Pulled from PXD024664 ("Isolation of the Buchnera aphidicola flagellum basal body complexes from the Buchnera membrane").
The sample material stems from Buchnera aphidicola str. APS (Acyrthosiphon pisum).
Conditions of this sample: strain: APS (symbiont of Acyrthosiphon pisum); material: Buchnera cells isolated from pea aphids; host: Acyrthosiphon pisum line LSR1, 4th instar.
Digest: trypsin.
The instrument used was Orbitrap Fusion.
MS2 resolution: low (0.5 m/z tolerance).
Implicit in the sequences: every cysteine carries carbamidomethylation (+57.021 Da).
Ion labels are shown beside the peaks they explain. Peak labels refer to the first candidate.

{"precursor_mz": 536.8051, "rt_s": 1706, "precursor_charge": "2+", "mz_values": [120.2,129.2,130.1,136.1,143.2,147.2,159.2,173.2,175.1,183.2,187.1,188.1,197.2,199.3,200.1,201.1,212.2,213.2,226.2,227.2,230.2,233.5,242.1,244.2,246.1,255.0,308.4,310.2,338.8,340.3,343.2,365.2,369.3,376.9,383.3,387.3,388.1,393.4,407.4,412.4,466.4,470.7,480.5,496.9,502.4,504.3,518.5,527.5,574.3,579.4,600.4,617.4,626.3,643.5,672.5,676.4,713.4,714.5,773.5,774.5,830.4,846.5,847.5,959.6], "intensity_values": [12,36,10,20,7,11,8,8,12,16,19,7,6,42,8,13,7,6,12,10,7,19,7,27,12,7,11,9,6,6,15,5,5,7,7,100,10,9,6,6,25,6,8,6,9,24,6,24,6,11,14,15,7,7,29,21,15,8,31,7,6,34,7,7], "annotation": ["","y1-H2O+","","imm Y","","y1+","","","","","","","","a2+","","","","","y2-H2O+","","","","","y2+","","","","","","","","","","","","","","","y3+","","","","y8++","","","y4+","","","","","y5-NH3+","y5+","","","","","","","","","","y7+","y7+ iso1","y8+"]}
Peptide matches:
- IINDIPYPK (99%)
Modified residues: none; Calculated mass: 1071.5964 Da; Bonds covered: 7 of 8; Protein: Elongation factor 4 (lepA, P57348); Stretches of unproven order: N3-D4